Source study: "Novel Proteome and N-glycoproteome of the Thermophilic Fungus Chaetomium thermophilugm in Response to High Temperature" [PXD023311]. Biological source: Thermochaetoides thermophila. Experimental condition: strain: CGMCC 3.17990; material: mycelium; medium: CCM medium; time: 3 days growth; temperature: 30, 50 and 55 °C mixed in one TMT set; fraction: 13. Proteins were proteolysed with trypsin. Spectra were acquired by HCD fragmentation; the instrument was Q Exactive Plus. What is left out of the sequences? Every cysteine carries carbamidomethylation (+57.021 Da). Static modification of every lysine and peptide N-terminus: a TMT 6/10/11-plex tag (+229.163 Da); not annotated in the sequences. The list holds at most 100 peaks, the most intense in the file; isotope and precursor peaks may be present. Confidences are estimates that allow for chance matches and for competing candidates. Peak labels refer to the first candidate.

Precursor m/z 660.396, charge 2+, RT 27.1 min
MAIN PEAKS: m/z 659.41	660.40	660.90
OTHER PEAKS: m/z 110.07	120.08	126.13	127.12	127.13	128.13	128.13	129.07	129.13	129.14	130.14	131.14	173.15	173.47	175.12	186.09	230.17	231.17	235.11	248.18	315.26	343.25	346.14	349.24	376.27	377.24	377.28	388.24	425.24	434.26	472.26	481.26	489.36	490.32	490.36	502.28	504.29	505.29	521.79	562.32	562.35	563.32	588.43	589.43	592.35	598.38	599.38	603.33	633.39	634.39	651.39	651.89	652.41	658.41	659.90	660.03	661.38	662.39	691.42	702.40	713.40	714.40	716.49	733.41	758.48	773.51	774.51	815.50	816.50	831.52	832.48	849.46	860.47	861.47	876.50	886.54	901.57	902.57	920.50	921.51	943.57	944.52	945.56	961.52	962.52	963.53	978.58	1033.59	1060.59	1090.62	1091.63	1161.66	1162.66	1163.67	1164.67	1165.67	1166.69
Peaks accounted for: 376.27: y1 +K, 562.35: y2 +W, 758.48: y4 +VP, 815.50: y5 +G, 886.54: y6 +A, 943.57: y7 +G, 377.24: b1 +F, 434.26: b2 +G, 505.29: b3 +A, 562.32: b4 +G, 944.52: b7 +VPW, 349.24: a1, 651.39: precursor-H2O++, 660.40: precursor++, 186.09: int GAG, 120.08: immonium F, 230.17: cleaved tag, 126.13: tag reporter, 127.12: tag reporter, 127.13: tag reporter, 128.13: tag reporter, 128.13: tag reporter, 129.13: tag reporter, 129.14: tag reporter, 130.14: tag reporter, 131.14: tag reporter, 231.17: cleaved tag isotope, 377.28: y1 isotope, 563.32: b4 isotope, 651.89: precursor-H2O++ isotope, 660.90: precursor++ isotope, 816.50: y5 isotope
Candidates:
#1 FGAGVPWK [confident, 99%]
PTMs: only the fixed ones | Calculated monoisotopic mass: 1318.7803 Da | Share of listed intensity explained: 62% | Bonds covered: 6 of 7 | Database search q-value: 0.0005 | Measured neutral mass: 1318.777 Da